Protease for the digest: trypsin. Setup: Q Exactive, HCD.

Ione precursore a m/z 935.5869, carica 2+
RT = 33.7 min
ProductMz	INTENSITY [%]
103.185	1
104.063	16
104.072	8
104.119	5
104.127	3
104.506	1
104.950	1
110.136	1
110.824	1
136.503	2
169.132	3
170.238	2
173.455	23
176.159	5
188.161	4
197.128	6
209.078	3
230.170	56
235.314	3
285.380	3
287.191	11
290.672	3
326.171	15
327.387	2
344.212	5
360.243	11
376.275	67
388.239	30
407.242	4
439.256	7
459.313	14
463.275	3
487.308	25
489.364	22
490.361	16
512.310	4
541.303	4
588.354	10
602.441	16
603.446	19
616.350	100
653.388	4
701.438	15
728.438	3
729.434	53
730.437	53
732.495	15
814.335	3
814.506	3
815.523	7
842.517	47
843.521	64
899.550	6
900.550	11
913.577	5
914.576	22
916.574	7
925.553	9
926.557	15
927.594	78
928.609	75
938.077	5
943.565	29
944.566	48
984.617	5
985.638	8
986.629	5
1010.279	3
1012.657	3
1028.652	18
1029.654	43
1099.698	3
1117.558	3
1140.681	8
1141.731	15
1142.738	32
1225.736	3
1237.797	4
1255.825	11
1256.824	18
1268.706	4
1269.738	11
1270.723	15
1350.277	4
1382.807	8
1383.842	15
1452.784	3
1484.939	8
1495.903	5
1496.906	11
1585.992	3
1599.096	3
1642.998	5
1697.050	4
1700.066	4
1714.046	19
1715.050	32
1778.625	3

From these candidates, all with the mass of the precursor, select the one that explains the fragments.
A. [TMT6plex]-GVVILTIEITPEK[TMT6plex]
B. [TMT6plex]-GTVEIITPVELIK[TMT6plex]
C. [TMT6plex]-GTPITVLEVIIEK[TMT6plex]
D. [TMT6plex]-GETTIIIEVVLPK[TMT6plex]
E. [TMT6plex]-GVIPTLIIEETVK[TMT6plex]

B

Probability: 0.99
Peak assignments:
230.170	whole tag
287.191	b1
326.171	internal PVE
360.243	a2
376.275	y1
388.239	b2
439.256	internal PVEL
459.313	a3
487.308	b3
489.364	y2
588.354	a4
602.441	y3
616.350	b4
701.438	a5
729.434	b5
842.517	b6
925.553	b7-18
943.565	b7
1028.652	y7
1141.731	y8
1237.797	y9-17